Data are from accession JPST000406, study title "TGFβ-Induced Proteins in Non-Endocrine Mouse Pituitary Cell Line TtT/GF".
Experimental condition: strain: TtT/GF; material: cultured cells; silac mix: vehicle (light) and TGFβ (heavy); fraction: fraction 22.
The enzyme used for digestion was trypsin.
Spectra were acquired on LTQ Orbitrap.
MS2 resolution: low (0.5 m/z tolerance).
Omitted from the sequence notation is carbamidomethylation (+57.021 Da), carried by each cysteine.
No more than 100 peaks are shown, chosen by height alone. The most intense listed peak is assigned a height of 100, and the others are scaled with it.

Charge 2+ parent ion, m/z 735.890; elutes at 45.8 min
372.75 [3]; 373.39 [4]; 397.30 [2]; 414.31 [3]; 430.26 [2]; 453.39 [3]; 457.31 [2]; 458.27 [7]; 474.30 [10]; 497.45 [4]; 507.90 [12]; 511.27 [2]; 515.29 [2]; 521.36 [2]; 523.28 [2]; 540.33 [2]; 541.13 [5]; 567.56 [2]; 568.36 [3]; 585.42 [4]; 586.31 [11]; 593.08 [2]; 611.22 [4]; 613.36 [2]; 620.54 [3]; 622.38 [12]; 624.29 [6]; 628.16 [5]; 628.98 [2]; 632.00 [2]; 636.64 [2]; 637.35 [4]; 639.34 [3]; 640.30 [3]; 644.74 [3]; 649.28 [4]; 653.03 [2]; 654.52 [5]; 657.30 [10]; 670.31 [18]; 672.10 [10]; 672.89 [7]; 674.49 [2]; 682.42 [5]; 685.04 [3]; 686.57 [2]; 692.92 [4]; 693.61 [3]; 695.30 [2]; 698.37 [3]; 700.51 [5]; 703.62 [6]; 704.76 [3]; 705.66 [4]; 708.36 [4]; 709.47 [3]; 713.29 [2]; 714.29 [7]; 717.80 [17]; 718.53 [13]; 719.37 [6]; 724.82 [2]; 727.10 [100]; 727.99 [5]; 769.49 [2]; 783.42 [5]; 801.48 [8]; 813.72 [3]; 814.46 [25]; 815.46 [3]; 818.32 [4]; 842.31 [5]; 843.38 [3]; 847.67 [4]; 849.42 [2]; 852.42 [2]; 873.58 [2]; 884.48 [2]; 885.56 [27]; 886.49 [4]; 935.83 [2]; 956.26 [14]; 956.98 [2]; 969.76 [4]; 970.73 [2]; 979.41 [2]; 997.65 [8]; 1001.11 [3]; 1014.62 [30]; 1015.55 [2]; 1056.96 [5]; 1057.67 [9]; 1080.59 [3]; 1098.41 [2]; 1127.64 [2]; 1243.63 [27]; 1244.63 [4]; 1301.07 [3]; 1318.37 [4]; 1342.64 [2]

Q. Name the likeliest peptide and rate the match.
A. VQWTAASGPVTGYK[Label:13C(6)] (confidence 99%)

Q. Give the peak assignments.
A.
  474.30 y4
  670.31 y6
  814.46 y8
  885.56 y9
  956.26 y10
  1057.67 y11
  1243.63 y12
  622.38 y12++
  414.31 b3
  515.29 b4
  586.31 b5
  657.30 b6
  801.48 b8
  997.65 b10
  397.30 b3-NH3
  568.36 b5-H2O
  639.34 b6-H2O
  640.30 b6-NH3
  783.42 b8-H2O
  1080.59 b11-H2O
  727.10 precursor-H2O++
  815.46 y8 M+1
  886.49 y9 M+1
  1244.63 y12 M+1

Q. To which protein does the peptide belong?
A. Collagen alpha-1(VII) chain (Col7a1, Q63870), residues 251 to 264.

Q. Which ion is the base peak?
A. The ion observed at m/z 727.10 is precursor-H2O++. It represents the whole peptide after loss of water.

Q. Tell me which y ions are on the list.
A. y4, y6, y8, y9, y10, y11 and y12.